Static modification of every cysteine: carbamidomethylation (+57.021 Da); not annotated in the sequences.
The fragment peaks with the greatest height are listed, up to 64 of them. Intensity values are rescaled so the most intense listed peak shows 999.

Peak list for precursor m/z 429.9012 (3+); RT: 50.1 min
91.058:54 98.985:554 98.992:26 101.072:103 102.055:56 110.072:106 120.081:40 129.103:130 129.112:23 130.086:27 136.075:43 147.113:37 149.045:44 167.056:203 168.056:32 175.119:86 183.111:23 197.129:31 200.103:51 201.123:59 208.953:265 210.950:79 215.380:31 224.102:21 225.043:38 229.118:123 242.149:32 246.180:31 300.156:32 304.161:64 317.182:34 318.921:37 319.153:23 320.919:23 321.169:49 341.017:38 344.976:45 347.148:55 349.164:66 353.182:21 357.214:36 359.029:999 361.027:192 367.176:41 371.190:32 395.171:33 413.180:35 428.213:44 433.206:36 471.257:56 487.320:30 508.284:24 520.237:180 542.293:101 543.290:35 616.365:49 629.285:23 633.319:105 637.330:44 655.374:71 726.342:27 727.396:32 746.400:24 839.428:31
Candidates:
#1 KGDGIALLSEER 90%
Modifications: none
Molecular formula: C54H94N16O20
Theoretical neutral mass: 1286.6830 Da
Error: -1.0 ppm
Matched intensity: 16%
Source protein: SH3 domain-binding protein 4 (SH3BP4, Q9P0V3)
Precursor neutral mass: 1286.682 Da
Stretches of unproven order: K1-I5
Peaks accounted for: E immonium = 102.06 | R immonium = 129.11 | y1 = 175.12 | y2 = 304.16 | y3 = 433.21 | b5 = 471.26 | y4 = 520.24 | b6 = 542.29 | y5 = 633.32 | b7 = 655.37 | y6 = 746.40
Another precursor seems to contribute: VEAQLQELQVK (3+), giving y1 = 147.11 | b2 = 229.12 | y2 = 246.18 | b3 = 300.16 | b4 = 428.21 | y4 = 487.32 | y5 = 616.37

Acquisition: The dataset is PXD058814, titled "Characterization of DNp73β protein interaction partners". Sample source (organism): Homo sapiens. Conditions of this sample: strain: Saos-2; material: cells; extract: co-immunoprecipitate. Digested with trypsin. Acquired on Q Exactive HF with HCD.